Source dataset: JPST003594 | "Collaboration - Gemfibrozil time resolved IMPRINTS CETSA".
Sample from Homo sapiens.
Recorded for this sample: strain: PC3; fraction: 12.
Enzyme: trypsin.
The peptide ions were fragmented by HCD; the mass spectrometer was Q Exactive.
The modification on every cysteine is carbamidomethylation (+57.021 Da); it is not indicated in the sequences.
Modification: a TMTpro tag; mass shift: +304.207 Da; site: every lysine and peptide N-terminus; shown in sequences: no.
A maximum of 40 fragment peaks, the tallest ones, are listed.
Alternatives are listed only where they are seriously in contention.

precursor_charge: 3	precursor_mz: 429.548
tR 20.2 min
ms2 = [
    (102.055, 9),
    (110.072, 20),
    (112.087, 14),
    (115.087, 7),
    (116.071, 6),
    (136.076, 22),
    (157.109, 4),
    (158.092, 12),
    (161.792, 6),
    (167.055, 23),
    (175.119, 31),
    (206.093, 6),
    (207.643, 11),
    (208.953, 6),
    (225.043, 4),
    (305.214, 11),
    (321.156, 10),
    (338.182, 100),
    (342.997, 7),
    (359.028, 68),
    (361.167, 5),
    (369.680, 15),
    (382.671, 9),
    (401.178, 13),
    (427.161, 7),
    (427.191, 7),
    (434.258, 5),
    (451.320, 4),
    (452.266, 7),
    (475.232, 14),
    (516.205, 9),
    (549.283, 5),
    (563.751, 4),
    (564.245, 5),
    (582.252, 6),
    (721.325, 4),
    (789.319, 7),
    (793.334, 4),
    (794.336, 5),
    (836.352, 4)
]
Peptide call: EN(deam)REDYR [firm]
Formula: C47[13C]7H84N14[15N]2O20
Explained intensity: 59%
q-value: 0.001
Stretches of unproven order: E4-D5
Peak annotations:
102.06 → E immonium
112.09 → R-NH3 immonium
136.08 → Y immonium
157.11 → y1-H2O
158.09 → y1-NH3
175.12 → y1
305.21 → tag ion
321.16 → y2-NH3
338.18 → y2
361.17 → y5-NH3++
369.68 → y5++
401.18 → internal N(deam)RE
427.19 → y6++
434.26 → b1
475.23 → b5++
516.21 → internal N(deam)RED
549.28 → b2
564.25 → y4-H2O
582.25 → y4
721.33 → y5-NH3
836.35 → y6-NH3